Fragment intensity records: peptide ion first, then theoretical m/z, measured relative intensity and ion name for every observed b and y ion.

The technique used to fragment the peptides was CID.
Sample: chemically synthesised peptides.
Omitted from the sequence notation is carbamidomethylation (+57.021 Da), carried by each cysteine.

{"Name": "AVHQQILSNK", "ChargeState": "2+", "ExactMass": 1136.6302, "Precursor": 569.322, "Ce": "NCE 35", "msms": [[171.113,1,"b2"],[261.156,2,"y2"],[308.172,8,"b3"],[339.190,1,"b6 2+"],[348.188,12,"y3"],[351.711,1,"y6 2+"],[395.732,1,"b7 2+"],[415.740,1,"y7 2+"],[436.230,5,"b4"],[439.248,1,"b8 2+"],[461.272,9,"y4"],[484.270,100,"y8 2+"],[496.270,3,"b9 2+"],[533.804,10,"y9 2+"],[564.289,1,"b5"],[574.356,2,"y5"],[677.373,10,"b6"],[702.414,10,"y6"],[790.457,14,"b7"],[830.473,18,"y7"],[877.489,4,"b8"],[967.532,4,"y8"],[991.532,4,"b9"],[1066.600,1,"y9"]]}

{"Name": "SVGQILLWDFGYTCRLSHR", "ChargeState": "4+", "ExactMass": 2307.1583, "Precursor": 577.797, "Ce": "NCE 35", "msms": [[171.436,1,"y4 3+"],[175.119,5,"y1"],[187.108,13,"b2"],[200.109,2,"y3 2+"],[223.470,2,"y5 3+"],[244.129,4,"b3"],[310.496,2,"y7 3+"],[312.178,3,"y2"],[372.188,5,"b4"],[399.210,4,"y3"],[432.880,22,"y10 3+"],[465.240,22,"y7 2+"],[471.223,16,"y11 3+"],[485.272,19,"b5"],[533.249,81,"y12 3+"],[546.772,27,"y8 2+"],[570.944,14,"y13 3+"],[575.283,1,"y9 2+"],[598.356,21,"b6"],[646.333,21,"y15 3+"],[648.817,48,"y10 2+"],[668.395,7,"y5"],[689.019,21,"y16 3+"],[706.330,100,"y11 2+"],[711.440,28,"b7"],[741.049,9,"y18 3+"],[799.370,92,"y12 2+"],[828.426,2,"y6"],[855.912,54,"y13 2+"],[897.519,3,"b8"],[898.943,3,"b15 2+"],[912.454,22,"y14 2+"],[929.473,2,"y7"],[955.485,1,"b16 2+"],[999.001,2,"b17 2+"],[1012.546,9,"b9"],[1067.531,1,"b18 2+"],[1092.537,1,"y8"],[1149.558,1,"y9"],[1216.636,1,"b11"],[1379.699,1,"b12"],[1480.747,1,"b13"]]}

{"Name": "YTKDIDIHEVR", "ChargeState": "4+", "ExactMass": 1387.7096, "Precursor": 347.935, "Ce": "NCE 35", "msms": [[175.119,3,"y1"],[180.768,1,"y4 3+"],[197.110,1,"b3 2+"],[202.119,1,"y3 2+"],[218.462,1,"y5 3+"],[254.624,3,"b4 2+"],[256.805,1,"y6 3+"],[265.118,3,"b2"],[270.648,10,"y4 2+"],[274.187,5,"y2"],[294.500,2,"y7 3+"],[311.166,1,"b5 2+"],[327.190,58,"y5 2+"],[329.503,5,"b8 3+"],[332.842,8,"y8 3+"],[368.679,7,"b6 2+"],[372.517,1,"b9 3+"],[375.540,18,"y9 3+"],[384.704,20,"y6 2+"],[393.213,1,"b3"],[403.230,15,"y3"],[405.540,1,"b10 3+"],[409.223,100,"y10 3+"],[425.221,1,"b7 2+"],[441.246,6,"y7 2+"],[493.751,2,"b8 2+"],[498.759,10,"y8 2+"],[508.240,2,"b4"],[540.289,2,"y4"],[558.272,1,"b9 2+"],[562.807,1,"y9 2+"],[613.330,1,"y10 2+"],[621.324,1,"b5"],[653.373,1,"y5"],[736.351,1,"b6"],[768.400,1,"y6"],[849.435,1,"b7"]]}

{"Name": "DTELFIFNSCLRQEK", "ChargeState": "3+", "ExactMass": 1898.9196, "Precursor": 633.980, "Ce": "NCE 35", "msms": [[202.611,1,"y3 2+"],[217.082,5,"b2"],[276.155,1,"y2"],[337.203,1,"y5 2+"],[346.124,8,"b3"],[404.214,1,"y3"],[417.219,1,"y6 2+"],[459.209,11,"b4"],[460.735,3,"y7 2+"],[517.756,7,"y8 2+"],[560.315,2,"y4"],[591.290,30,"y9 2+"],[606.277,15,"b5"],[647.832,47,"y10 2+"],[673.399,1,"y5"],[719.361,6,"b6"],[721.366,100,"y11 2+"],[777.909,55,"y12 2+"],[812.893,3,"b13 2+"],[833.430,2,"y6"],[842.430,73,"y13 2+"],[866.429,1,"b7"],[877.414,1,"b14 2+"],[892.954,1,"y14 2+"],[920.462,1,"y7"],[980.472,1,"b8"],[1067.504,1,"b9"],[1181.573,1,"y9"],[1227.535,1,"b10"]]}

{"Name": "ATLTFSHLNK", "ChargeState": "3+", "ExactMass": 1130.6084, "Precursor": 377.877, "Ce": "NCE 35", "msms": [[147.113,1,"y1"],[173.092,17,"b2"],[256.153,1,"y4 2+"],[261.156,1,"y2"],[286.176,1,"b3"],[299.669,1,"y5 2+"],[373.203,1,"y6 2+"],[374.240,1,"y3"],[387.224,1,"b4"],[423.727,31,"y7 2+"],[436.237,1,"b8 2+"],[480.269,100,"y8 2+"],[511.299,1,"y4"],[530.793,14,"y9 2+"],[534.292,1,"b5"],[598.331,1,"y5"],[745.399,1,"y6"],[758.383,1,"b7"],[846.447,1,"y7"]]}

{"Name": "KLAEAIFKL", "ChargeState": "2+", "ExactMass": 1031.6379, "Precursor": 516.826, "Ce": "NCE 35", "msms": [[242.186,8,"b2"],[257.155,1,"b5 2+"],[260.197,19,"y2"],[296.197,2,"y5 2+"],[313.223,4,"b3"],[387.231,2,"b7 2+"],[396.237,2,"y7 2+"],[407.265,24,"y3"],[442.266,19,"b4"],[451.279,23,"b8 2+"],[452.779,1,"y8 2+"],[520.349,1,"y4"],[591.386,15,"y5"],[626.387,47,"b6"],[720.429,9,"y6"],[773.456,100,"b7"],[791.466,48,"y7"],[901.551,16,"b8"],[904.550,52,"y8"]]}

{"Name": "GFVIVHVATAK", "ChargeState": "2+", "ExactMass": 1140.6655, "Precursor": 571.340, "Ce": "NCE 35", "msms": [[205.097,16,"b2"],[218.150,2,"y2"],[245.155,1,"y5 2+"],[304.166,45,"b3"],[313.685,5,"y6 2+"],[319.198,11,"y3"],[363.219,7,"y7 2+"],[390.235,12,"y4"],[417.250,23,"b4"],[419.761,33,"y8 2+"],[462.769,1,"b9 2+"],[469.295,62,"y9 2+"],[489.303,20,"y5"],[498.287,1,"b10 2+"],[516.318,13,"b5"],[542.829,4,"y10 2+"],[626.362,75,"y6"],[653.377,12,"b6"],[725.430,100,"y7"],[752.445,13,"b7"],[823.482,15,"b8"],[838.515,66,"y8"],[924.530,5,"b9"],[937.583,14,"y9"],[995.567,4,"b10"]]}